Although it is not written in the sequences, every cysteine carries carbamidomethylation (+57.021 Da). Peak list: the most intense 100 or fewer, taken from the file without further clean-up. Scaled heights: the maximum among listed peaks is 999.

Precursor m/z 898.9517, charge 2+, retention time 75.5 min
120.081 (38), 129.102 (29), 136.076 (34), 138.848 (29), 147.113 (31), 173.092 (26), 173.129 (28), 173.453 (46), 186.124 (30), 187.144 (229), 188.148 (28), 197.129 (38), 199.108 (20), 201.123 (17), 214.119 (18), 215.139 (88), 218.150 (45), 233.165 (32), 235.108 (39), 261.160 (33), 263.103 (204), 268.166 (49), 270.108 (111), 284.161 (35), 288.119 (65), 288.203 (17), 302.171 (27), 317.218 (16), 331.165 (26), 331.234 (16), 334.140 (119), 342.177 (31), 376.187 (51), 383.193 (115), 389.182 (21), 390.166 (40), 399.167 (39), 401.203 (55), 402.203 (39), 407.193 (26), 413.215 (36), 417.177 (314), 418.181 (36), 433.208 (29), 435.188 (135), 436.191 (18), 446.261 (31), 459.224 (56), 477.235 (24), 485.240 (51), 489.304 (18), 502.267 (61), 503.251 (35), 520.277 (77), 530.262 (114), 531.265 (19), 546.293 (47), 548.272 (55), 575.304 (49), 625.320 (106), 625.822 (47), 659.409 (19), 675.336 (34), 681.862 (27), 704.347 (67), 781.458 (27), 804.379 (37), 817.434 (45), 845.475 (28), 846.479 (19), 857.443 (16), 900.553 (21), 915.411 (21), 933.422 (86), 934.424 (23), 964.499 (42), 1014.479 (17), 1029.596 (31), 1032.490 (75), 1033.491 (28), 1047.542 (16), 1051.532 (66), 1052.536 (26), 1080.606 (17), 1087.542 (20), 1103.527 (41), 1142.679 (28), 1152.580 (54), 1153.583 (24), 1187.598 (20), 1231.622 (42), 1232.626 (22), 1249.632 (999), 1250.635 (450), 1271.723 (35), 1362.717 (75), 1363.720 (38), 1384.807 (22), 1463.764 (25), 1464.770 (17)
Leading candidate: FDATLPTSFIEEEVAK
Estimated confidence: very strong, 99%
Elemental formula: C82H125N17O28 | Calculated monoisotopic mass: 1795.8880 Da | Intensity explained: 74% | Cleavages seen: 14 of 15 | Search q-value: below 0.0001 | Measured neutral mass: 1795.889 Da | Residues whose order the peaks leave open: F1-D2
Identified fragments: 120.081 -> F immonium | 129.102 -> y1-18 | 147.113 -> y1 | 173.092 -> int. AT | 187.144 -> int. TL-28 | 188.148 -> int. TL-28 isotope | 197.129 -> int. TL-18 | 199.108 -> int. PT | 201.123 -> y2-17 | 215.139 -> int. TL | 218.150 -> y2 | 233.165 -> int. FI-28 | 235.108 -> a2 | 261.160 -> int. FI | 263.103 -> b2 | 270.108 -> int. DAT-18 | 288.119 -> int. DAT | 317.218 -> y3 | 334.140 -> b3 | 401.203 -> int. DATL | 407.193 -> a4 | 417.177 -> b4-18 | 418.181 -> b4-18 isotope | 433.208 -> int. PTSF | 435.188 -> b4 | 436.191 -> b4 isotope | 446.261 -> y4 | 477.235 -> int. SFIE | 520.277 -> a5 | 530.262 -> b5-18 | 531.265 -> b5-18 isotope | 546.293 -> int. PTSFI | 548.272 -> b5 | 575.304 -> y5 | 625.320 -> y11^2 | 625.822 -> y11^2 isotope | 675.336 -> int. PTSFIE | 681.862 -> y12^2 | 704.347 -> y6 | 817.434 -> y7 | 964.499 -> y8 | 1051.532 -> y9 | 1052.536 -> y9 isotope | 1152.580 -> y10 | 1153.583 -> y10 isotope | 1231.622 -> y11-18 | 1232.626 -> y11-18 isotope | 1249.632 -> y11 | 1250.635 -> y11 isotope | 1362.717 -> y12 | 1363.720 -> y12 isotope | 1463.764 -> y13 | 1464.770 -> y13 isotope

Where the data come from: The study's record names Sulfurospirillum multivorans and Sulfurospirillum cavolei NBRC 109482. The peptides come from proteins digested with trypsin. Instrument used: Orbitrap Fusion. Fragmentation used: HCD.